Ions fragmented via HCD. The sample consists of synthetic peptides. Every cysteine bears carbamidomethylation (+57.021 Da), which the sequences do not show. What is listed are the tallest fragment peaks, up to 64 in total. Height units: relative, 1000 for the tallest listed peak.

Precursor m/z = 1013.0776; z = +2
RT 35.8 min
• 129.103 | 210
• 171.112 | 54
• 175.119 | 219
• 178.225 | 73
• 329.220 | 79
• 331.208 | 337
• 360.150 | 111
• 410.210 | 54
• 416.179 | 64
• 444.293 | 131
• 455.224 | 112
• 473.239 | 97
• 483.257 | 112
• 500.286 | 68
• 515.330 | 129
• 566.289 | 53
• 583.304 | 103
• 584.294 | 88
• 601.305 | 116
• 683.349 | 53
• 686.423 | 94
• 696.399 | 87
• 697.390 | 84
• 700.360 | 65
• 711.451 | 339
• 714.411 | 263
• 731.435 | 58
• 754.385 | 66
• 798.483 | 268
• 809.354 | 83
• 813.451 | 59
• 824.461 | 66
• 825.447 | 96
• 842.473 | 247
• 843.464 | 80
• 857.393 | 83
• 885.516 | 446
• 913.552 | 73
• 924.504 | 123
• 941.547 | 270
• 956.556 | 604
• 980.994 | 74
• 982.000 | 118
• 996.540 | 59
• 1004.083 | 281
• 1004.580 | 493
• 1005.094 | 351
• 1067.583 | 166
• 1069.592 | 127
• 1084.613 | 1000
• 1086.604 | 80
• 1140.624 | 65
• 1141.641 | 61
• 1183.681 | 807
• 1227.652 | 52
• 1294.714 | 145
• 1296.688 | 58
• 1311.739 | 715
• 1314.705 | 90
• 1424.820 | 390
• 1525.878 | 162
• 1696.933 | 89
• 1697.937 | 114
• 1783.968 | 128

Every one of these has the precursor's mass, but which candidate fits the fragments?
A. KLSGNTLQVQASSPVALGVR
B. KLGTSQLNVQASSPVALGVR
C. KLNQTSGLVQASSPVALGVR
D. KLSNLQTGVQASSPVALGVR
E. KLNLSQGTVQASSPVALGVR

A - KLSGNTLQVQASSPVALGVR.

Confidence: secure, 99%
Ion assignments: 175.119 = y1 +R; 331.208 = y3 +GV; 444.293 = y4 +L; 515.330 = y5 +A; 711.451 = y7 +PV; 798.483 = y8 +S; 885.516 = y9 +S; 956.556 = y10 +A; 1084.613 = y11 +Q; 1183.681 = y12 +V; 1311.739 = y13 +Q; 1424.820 = y14 +L; 1525.878 = y15 +T; 1696.933 = y17 +GN; 1783.968 = y18 +S; 329.220 = b3 +KLS; 500.286 = b5 +GN; 714.411 = b7 +TL; 842.473 = b8 +Q; 941.547 = b9 +V; 1069.592 = b10 +Q; 1314.705 = b13 +ASS; 1067.583 = y11-NH3; 1294.714 = y13-NH3; 483.257 = b5-NH3; 696.399 = b7-H2O; 697.390 = b7-NH3; 824.461 = b8-H2O; 825.447 = b8-NH3; 1296.688 = b13-H2O; 686.423 = a7; 913.552 = a9; 171.112 = internal VA; 360.150 = internal SGNT; 1697.937 = y17 isotope